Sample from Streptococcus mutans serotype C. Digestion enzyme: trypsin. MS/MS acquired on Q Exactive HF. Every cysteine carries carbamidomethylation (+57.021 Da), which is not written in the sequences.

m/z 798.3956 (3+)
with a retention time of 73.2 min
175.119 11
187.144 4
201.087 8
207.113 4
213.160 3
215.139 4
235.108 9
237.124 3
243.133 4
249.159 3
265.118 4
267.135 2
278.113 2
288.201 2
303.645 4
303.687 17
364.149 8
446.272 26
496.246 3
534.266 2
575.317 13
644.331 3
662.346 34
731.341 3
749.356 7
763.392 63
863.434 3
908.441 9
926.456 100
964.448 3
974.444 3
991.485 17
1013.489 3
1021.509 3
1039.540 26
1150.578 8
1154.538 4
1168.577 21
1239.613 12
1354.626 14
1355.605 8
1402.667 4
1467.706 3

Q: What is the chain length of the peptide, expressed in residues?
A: The peptide is 21 residues long.

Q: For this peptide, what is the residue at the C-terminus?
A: Arginine, symbol R.

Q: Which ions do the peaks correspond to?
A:
175.119,y_1
288.201,y_2
446.272,y_4
575.317,y_5
662.346,y_6
763.392,y_7
926.456,y_8
1039.540,y_9
1168.577,y_10
1239.613,y_11
1402.667,y_12
534.266,b_5
749.356,b_7
991.485,b_9
496.246,b_9^2+
1154.538,b_10
1354.626,b_12
1467.706,b_13
974.444,b_17^2+
644.331,y_6-H2O
908.441,y_8-H2O
1150.578,y_10-H2O
731.341,b_7-H2O
187.144,internal TL-CO
201.087,internal AE
207.113,internal YA-CO
215.139,internal TL
235.108,internal YA
237.124,internal YT-CO
243.133,internal LE
265.118,internal YT
278.113,internal NY
364.149,internal EYA

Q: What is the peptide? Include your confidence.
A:
* AGKNYNTLEYAEIYTSEGTLR (99%)

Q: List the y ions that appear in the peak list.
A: y1, y2, y4, y5, y6, y7, y8, y9, y10, y11 and y12.